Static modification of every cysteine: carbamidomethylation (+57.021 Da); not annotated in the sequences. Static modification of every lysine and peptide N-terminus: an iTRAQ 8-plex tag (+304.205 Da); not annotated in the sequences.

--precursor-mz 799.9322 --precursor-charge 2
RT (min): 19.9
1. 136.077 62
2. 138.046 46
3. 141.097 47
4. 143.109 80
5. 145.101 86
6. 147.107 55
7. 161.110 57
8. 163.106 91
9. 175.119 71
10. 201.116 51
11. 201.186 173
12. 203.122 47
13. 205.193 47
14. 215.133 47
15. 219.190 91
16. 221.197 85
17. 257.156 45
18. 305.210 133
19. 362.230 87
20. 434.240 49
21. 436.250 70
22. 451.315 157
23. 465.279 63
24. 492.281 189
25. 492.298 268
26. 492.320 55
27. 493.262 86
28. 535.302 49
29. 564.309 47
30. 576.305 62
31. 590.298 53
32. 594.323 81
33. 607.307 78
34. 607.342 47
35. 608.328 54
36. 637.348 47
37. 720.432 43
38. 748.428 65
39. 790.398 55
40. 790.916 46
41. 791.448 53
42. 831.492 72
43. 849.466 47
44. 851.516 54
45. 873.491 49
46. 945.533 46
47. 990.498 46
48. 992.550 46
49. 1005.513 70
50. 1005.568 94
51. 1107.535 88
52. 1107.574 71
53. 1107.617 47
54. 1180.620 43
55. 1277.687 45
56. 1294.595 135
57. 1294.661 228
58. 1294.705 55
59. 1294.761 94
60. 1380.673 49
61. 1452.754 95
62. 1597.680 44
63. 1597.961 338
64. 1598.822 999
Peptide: GMTPTSIN[Deamidated]AFVR, 0.60
Measured neutral mass: 1597.850 Da
Explained peaks: y_1 (175.119) | y_2-NH3 (257.156) | b_1 (362.230) | a_2 (465.279) | y_4 (492.298) | b_3-H2O (576.305) | y_5-NH3 (590.298) | b_3 (594.323) | y_7-NH3 (790.398) | precursor-H2O 2+ (790.916) | b_7 (992.550) | b_8 (1107.574)

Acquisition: The specimen is from Arachis hypogaea. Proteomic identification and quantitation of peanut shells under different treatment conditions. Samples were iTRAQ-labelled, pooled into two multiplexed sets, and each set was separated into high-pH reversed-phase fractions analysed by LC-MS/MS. Conditions of this sample: run type: fraction series; material: shell; extract: high-pH reversed-phase peptide fraction; itraq channels: mixed treatment conditions. Digest: trypsin. The data come from TripleTOF 5600.